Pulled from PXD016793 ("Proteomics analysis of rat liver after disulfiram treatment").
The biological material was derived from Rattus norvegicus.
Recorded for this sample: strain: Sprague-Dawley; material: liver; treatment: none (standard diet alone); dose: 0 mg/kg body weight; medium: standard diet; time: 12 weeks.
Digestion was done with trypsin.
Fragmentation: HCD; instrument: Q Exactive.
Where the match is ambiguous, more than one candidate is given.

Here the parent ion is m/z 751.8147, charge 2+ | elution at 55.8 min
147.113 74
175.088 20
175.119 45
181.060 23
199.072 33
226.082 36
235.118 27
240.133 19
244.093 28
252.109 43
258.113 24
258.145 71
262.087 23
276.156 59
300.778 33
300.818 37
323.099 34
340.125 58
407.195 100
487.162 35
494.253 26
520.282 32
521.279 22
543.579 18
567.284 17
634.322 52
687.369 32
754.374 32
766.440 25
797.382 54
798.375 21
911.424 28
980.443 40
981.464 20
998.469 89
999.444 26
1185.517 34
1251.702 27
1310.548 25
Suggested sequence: ENNM[Oxidation]SNYNLMEK
P(correct): 99%
Also possible: none found
Modified residues: oxidation on M4
Elemental formula: C60H95N17O24S2
Theoretical neutral mass: 1501.6177 Da
Precursor mass error: -1.9 ppm
Matched intensity: 54%
Bonds covered: 9 of 11
Organism: Rattus norvegicus
Residues whose order the peaks leave open: E1-N2, N3-M4
Ions assigned: 147.113 y1, 226.082 b2-H2O, 244.093 b2, 258.145 y2-H2O, 262.087 int(NM[Oxidation]), 276.156 y2, 340.125 b3-H2O, 407.195 y3, 487.162 b4-H2O, 520.282 y4, 634.322 y5, 797.382 y6, 911.424 y7, 980.443 y8-H2O, 998.469 y8